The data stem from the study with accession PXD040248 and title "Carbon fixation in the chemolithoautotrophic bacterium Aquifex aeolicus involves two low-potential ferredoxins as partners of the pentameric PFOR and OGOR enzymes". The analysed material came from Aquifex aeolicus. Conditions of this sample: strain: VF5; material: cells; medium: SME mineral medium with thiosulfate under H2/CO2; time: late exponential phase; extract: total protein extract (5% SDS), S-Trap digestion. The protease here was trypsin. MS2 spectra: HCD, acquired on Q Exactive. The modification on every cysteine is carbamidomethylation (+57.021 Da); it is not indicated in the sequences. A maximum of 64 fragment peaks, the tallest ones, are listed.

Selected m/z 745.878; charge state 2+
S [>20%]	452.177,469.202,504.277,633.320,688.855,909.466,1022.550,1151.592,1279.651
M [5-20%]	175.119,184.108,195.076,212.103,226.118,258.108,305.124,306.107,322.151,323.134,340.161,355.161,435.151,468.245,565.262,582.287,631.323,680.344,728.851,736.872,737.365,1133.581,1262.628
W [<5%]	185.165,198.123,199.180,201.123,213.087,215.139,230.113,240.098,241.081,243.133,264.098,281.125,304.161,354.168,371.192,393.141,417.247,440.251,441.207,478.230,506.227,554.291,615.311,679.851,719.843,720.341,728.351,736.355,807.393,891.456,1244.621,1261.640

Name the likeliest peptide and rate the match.
NPQEIYLESLER
Confidence: 99%
Also possible: n/a

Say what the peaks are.
909.466 y7
1151.592 y9
1022.550 y8
633.320 y5
1279.651 y10
504.277 y4
688.855 y11²⁺
469.202 b4
452.177 b4-NH3
355.161 int(PQE)
323.134 b3-NH3
226.118 int(PQ)
340.161 b3
631.323 y10-H2O²⁺
175.119 y1
195.076 b2-NH3
1262.628 y10-NH3
1133.581 y9-H2O
212.103 b2
322.151 b3-H2O
680.344 y11-NH3²⁺
258.108 int(QE)
184.108 a2
468.245 int(PQEI)
582.287 b5
565.262 b5-NH3
736.872 parent-H2O²⁺
737.365 parent-NH3²⁺
371.192 int(QEI)
679.851 y11-H2O²⁺
417.247 y3
441.207 a4
304.161 y2
230.113 int(QE-CO)
554.291 a5
198.123 int(PQ-CO)
1261.640 y10-H2O
201.123 int(SL)
243.133 int(EI)
240.098 int(QE-H2O)
215.139 int(EI-CO)
615.311 y5-H2O
891.456 y7-H2O

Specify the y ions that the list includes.
y1, y2, y3, y4, y5, y7, y8, y9, y10 and y11.

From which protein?
Glycine--tRNA ligase alpha subunit (glyQ, O67081), residues 87 to 98.

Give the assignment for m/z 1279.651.
That's y10 at m/z 1279.651, in other words the last 10 residues (QEIYLESLER), charge 1+.